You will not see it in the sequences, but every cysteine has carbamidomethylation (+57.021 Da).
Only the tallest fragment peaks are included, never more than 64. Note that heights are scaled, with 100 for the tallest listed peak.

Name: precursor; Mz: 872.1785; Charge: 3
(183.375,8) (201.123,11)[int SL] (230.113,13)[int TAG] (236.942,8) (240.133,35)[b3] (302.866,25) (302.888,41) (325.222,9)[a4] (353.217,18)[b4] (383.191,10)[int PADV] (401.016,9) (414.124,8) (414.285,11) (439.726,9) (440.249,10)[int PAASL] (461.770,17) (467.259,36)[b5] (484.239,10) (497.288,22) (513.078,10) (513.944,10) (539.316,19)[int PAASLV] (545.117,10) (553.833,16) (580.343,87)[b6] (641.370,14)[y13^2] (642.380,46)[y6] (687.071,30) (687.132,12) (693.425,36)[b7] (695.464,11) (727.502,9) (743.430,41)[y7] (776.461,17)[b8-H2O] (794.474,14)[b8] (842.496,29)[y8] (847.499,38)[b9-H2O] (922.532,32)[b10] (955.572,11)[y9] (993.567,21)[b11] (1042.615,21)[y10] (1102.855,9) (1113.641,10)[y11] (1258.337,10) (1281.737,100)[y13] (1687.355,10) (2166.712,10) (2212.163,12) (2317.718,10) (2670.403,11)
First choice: (+26)-VGGINLLTAGALAGVPAASLVTPADVIK - very likely
Protein's organism: Mus musculus
Precursor neutral mass: 2613.514 Da
Residues the ladder does not order: V1-G3, A9-G10, L12-V15, P16-A17, P23-K28

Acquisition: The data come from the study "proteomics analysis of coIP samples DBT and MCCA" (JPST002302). Organism(s): Mus musculus. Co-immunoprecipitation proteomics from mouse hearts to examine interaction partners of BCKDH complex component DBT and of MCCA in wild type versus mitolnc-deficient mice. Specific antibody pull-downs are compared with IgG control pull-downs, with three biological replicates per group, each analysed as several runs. Experimental condition: genotype: wild type; treatment: IgG control pull-down. Proteolysis was carried out with trypsin. Fragmentation: HCD; instrument: Q Exactive.